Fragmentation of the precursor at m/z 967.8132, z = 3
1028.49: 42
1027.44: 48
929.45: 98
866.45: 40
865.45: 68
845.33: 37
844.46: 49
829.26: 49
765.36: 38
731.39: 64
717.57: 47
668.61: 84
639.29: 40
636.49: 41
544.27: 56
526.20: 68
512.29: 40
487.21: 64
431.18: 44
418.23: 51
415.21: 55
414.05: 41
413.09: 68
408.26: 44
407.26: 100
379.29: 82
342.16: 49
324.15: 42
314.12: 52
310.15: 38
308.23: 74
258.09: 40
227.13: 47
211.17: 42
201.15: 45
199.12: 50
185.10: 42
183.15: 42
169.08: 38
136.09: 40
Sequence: no reliable match
Observed mass: 2900.418 Da

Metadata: Taxonomy: Mus musculus. MS used: Orbitrap Fusion Lumos. Fragment m/z values are accurate only to about 0.5.